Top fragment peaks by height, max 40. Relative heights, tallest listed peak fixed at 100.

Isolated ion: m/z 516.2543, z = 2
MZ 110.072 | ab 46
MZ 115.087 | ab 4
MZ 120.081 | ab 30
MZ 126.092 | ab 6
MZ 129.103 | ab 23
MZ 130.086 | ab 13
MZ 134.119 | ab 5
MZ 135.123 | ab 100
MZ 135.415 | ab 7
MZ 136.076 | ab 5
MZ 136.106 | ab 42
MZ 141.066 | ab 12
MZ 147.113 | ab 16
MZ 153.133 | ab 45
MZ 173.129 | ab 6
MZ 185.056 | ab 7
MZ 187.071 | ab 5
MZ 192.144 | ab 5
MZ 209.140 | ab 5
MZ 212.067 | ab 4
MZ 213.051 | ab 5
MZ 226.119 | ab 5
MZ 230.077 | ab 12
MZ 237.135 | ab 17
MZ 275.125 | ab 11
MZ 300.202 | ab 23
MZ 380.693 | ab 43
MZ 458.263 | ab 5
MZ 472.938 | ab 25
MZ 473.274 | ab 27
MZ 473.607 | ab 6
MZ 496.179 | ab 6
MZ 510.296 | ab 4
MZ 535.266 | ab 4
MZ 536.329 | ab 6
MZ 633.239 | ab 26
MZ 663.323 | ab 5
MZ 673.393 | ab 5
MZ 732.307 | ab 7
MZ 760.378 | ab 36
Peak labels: 153.133 -> y1, 300.202 -> y2, 536.329 -> y4, 673.393 -> y5, 230.077 -> b2, 496.179 -> b4, 633.239 -> b5, 732.307 -> b6, 135.123 -> y1-18, 136.106 -> y1-17, 212.067 -> b2-18, 213.051 -> b2-17, 110.072 -> imm. H, 120.081 -> imm. F
Candidate: DNEHHVFK[Label:13C(6)]
Confidence: 0.99
PTMs: a heavy SILAC label on K8 | Share of listed intensity explained: 54% | Bonds covered: 6 of 7 | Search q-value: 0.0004

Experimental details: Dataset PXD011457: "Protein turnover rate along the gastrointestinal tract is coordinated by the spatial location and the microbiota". Sample: Mus musculus. The sample: treatment: germ-free. The proteins had been digested by trypsin. Frag. method: HCD.